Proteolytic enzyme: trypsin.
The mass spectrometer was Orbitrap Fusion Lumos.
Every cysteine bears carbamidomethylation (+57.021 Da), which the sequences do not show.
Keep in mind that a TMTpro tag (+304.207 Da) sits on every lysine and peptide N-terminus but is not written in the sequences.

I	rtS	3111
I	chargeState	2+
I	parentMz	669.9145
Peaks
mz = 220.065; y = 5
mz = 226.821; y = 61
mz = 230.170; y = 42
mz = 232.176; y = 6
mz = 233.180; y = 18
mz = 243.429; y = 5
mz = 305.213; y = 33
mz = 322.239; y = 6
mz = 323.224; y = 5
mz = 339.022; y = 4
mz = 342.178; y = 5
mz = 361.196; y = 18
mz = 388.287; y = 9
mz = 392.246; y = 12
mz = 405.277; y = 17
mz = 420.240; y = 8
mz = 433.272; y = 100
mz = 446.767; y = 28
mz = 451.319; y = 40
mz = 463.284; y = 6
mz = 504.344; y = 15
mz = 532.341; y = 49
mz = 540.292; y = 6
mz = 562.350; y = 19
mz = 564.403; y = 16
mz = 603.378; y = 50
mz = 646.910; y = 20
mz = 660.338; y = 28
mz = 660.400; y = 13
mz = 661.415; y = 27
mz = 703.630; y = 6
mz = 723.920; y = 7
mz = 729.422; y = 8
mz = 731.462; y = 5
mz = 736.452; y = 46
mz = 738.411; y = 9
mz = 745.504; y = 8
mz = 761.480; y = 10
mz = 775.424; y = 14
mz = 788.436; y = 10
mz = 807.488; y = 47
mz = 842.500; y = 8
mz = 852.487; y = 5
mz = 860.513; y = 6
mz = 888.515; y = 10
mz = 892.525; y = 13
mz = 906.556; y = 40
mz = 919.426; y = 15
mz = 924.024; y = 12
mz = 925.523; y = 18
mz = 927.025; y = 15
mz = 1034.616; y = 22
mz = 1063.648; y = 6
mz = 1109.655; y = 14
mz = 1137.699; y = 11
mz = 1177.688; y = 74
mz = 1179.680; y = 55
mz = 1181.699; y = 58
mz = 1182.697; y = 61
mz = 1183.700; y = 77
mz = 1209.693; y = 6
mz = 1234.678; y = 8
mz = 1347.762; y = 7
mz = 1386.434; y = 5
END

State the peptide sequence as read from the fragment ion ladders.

At charge 2+, a precursor m/z of 669.9145 gives a neutral mass of 1337.814 Da.

Take water plus a proton (19.018) as the start and read the y series from the C-terminus:
y1 451.319: +432.301 = K(+304.21)
y2 564.403: +113.084 = L/I
y4 736.452: +172.049 = maybe D + G; order not shown
y5 807.488: +71.036 = A
y6 906.556: +99.068 = V
Remainder from the last y ion to MH+: 432.27 = Q with the terminal +304.21

Stepping through the b ions from the N-terminus, beginning from a proton (1.007):
b1 433.272: +432.265 = Q with the terminal +304.21
b2 532.341: +99.069 = V
b3 603.378: +71.037 = A
b4 660.400: +57.022 = G
b5 775.424: +115.024 = a mass that would fit D
b6 888.515: +113.091 = L/I
MH+ minus water minus the last b ion: 432.30 = K(+304.21)

The steps fix QVAG[gap 115.024]LK, where a mass stands for residues that they leave open. Each L may be isoleucine.

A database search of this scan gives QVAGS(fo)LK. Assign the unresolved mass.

Gap 115.024 -> S(fo) (115.027)
Calculated mass 1337.816 Da; observed 1337.814 Da.

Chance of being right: 90%
Assigned peaks:
- whole tag, 305.213
- a1, 405.277
- b1, 433.272
- y1, 451.319
- a2, 504.344
- b2, 532.341
- y2, 564.403
- b3, 603.378
- b4, 660.400
- y3-H2O, 661.415
- y4, 736.452
- b5, 775.424
- y5, 807.488
- a6, 860.513
- b6, 888.515
- y6, 906.556